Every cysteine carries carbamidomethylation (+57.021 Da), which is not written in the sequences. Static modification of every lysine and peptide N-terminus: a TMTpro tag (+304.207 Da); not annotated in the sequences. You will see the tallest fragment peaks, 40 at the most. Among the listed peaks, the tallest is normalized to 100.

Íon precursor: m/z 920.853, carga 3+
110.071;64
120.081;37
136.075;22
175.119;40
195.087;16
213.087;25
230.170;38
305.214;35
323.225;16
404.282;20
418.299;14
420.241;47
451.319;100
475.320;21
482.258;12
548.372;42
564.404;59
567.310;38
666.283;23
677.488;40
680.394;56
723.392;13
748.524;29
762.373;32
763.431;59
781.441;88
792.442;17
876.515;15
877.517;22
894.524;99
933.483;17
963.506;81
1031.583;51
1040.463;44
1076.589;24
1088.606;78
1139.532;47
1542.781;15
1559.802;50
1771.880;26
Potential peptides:
1. DFLTLHGLQDDPDLQALLK (0.99)
Theoretical neutral mass: 2759.5355 Da
Share of listed intensity explained: 65%
Cleavages seen: 13 of 18
Protein: 1-phosphatidylinositol 4,5-bisphosphate phosphodiesterase delta-1 (Plcd1, Q8R3B1)
Protein positions: 6-24
Precursor neutral mass: 2759.537 Da
Residues the ladder does not order: L8-D11, P12-D13, L14-Q15
Ions assigned: 451.319 is y1 +K, 564.404 is y2 +L, 677.488 is y3 +L, 748.524 is y4 +A, 420.241 is b1 +D, 567.310 is b2 +F, 680.394 is b3 +L, 781.441 is b4 +T, 894.524 is b5 +L, 1031.583 is b6 +H, 1088.606 is b7 +G, 1559.802 is b11, 1771.880 is b13 +PD, 763.431 is b4-H2O, 876.515 is b5-H2O, 1542.781 is b11-NH3, 195.087 is int HG, 213.087 is int DP, 110.071 is Imm-H, 120.081 is Imm-F, 305.214 is cleaved tag
Probably co-isolated: VASTENGIIFGNIVYDVSGAASDR, charge 3, m/z 920.48; its peaks: 175.119 is y1, 475.320 is b2, 762.373 is y8, 792.442 is b5, 963.506 is b7, 1040.463 is y10, 1076.589 is b8, 1139.532 is y11

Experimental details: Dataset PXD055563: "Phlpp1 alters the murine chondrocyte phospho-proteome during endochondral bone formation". The biological source of the sample is Mus musculus. Sample details: material: chondrocytes; extract: total protein (unenriched); fraction: 06. enzyme=trypsin. Data were collected on Orbitrap Fusion Lumos.